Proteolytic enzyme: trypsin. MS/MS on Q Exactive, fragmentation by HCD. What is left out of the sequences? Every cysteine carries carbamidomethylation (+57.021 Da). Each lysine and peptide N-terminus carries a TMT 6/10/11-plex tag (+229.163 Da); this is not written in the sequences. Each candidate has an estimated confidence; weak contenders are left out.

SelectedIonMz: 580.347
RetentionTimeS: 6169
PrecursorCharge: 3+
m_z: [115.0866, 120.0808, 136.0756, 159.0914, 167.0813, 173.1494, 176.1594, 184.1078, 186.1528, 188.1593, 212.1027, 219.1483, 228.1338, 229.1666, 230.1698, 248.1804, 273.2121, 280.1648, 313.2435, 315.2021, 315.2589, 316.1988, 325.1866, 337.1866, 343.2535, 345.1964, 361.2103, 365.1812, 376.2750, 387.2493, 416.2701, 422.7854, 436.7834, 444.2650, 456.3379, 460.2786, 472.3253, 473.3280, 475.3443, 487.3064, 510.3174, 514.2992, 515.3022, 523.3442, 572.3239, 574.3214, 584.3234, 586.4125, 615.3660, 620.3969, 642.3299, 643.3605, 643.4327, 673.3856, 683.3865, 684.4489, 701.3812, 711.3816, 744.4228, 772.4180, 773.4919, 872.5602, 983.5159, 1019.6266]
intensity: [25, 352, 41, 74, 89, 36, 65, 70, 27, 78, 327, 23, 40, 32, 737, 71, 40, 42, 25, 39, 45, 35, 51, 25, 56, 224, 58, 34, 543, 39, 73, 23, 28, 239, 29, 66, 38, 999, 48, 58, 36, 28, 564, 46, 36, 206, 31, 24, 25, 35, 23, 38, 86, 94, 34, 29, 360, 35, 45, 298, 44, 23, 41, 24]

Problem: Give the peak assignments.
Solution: 376.2750 [y1 +K], 473.3280 [y2 +P], 586.4125 [y3 +L], 643.4327 [y4 +G], 345.1964 [b1 +D], 444.2650 [b2 +V], 515.3022 [b3 +A], 701.3812 [b4 +W], 772.4180 [b5 +A], 983.5159 [b7 +PN], 416.2701 [a2], 487.3064 [a3], 673.3856 [a4], 744.4228 [a5], 184.1078 [internal PN-28], 212.1027 [internal PN], 228.1338 [internal NL], 325.1866 [internal PNL], 159.0914 [imm. W], 230.1698 [whole tag]

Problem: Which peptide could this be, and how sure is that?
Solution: DVAWAPNLGLPK
ID confidence: 99%
Other possibilities: nothing close

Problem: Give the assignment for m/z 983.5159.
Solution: What appears at m/z 983.5159 is b7, namely the first 7 residues (DVAWAPN), charge 1+.